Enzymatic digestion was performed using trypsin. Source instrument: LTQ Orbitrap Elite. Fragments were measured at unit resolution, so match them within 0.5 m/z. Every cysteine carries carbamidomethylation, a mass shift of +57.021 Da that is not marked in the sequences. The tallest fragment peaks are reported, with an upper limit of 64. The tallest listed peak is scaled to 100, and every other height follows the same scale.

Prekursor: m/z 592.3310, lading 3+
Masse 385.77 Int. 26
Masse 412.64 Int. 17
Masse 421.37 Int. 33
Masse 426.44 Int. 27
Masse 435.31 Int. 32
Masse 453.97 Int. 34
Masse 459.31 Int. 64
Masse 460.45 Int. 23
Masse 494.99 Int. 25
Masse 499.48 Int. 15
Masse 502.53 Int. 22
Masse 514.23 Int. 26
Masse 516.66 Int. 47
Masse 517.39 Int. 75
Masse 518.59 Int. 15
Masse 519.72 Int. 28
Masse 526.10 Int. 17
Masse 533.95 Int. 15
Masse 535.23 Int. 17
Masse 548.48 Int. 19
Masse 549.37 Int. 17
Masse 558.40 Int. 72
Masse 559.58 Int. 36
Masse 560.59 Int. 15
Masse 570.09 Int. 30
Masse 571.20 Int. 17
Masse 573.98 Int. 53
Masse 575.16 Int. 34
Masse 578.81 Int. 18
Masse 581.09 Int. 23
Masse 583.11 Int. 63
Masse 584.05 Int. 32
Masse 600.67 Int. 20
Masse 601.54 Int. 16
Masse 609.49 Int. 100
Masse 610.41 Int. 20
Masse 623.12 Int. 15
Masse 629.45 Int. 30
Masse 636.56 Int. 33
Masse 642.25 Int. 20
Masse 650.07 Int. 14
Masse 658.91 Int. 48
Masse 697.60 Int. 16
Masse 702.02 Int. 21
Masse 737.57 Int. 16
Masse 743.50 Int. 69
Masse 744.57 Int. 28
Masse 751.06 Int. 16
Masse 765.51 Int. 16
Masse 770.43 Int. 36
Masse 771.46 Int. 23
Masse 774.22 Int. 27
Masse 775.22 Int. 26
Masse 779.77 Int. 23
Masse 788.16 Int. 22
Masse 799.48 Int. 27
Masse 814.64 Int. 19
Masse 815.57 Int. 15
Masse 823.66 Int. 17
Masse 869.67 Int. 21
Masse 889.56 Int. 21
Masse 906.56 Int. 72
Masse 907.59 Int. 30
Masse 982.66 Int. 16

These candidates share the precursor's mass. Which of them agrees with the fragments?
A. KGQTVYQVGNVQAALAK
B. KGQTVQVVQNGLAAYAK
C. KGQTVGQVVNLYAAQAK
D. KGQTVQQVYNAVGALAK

Option D.

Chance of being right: 0.99
Peak labels: b(7)²⁺ (385.77), b(8)²⁺ (435.31), y(9)²⁺ (453.97), y(5) (459.31), y(5) iso1 (460.45), b(9)²⁺ (516.66), y(6) (558.40), b(10)²⁺ (573.98), b(11)²⁺ (609.49), y(7) (629.45), b(12)²⁺ (658.91), y(8) (743.50), y(8) iso1 (744.57), b(7) (770.43), y(9) (906.56), y(9) iso1 (907.59)